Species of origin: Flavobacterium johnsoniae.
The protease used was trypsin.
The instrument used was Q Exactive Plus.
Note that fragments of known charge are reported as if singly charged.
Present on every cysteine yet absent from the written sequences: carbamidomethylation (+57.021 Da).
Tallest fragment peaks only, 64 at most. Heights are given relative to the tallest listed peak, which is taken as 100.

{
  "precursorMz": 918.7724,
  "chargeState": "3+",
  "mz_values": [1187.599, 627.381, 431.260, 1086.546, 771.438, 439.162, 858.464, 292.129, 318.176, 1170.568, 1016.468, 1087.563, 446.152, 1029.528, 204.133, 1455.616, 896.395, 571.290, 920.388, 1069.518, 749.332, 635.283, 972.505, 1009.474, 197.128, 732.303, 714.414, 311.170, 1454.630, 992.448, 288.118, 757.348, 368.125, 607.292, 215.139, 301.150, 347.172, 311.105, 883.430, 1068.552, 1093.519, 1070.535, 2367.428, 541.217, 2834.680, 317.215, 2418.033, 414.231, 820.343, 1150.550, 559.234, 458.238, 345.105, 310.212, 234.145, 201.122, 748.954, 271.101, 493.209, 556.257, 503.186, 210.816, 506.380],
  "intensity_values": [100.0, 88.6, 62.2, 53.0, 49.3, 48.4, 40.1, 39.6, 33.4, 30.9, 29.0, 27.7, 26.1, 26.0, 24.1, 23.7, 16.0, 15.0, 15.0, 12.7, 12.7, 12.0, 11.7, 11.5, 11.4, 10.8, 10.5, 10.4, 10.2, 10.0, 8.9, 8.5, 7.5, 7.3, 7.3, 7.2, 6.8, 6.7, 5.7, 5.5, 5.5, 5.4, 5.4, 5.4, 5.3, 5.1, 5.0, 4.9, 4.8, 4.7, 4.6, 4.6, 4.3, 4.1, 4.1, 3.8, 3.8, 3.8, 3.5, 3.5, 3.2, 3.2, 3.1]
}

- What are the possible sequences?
  AGYM[Oxidation]PVNFLTDNDITGGNSGSPVLNGK
Confidence: 99%

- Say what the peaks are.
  [(204.133, "y2"), (318.176, "y3"), (431.260, "y4"), (627.381, "y6"), (714.414, "y7"), (771.438, "y8"), (858.464, "y9"), (972.505, "y10"), (1029.528, "y11"), (1086.546, "y12"), (1187.599, "y13"), (292.129, "b3"), (439.162, "b4"), (635.283, "b6"), (749.332, "b7"), (896.395, "b8"), (1009.474, "b9"), (1454.630, "b13"), (301.150, "y3-NH3"), (414.231, "y4-NH3"), (1069.518, "y12-NH3"), (1170.568, "y13-NH3"), (571.290, "b6-CH4SO"), (732.303, "b7-NH3"), (992.448, "b9-NH3"), (607.292, "a6"), (197.128, "int(PV)"), (215.139, "int(LT)"), (310.212, "int(PVL)"), (311.105, "int(YM[Oxidation])"), (311.170, "int(PVN)"), (345.105, "int(DND)"), (368.125, "int(GYM[Oxidation])"), (446.152, "int(TDND)"), (458.238, "int(PVNF)")]

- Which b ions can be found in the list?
  b3, b4, b6, b7, b8, b9 and b13.

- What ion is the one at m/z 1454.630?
  Identity of m/z 1454.630: b13 - the first 13 residues (AGYMPVNFLTDND), charge 1+.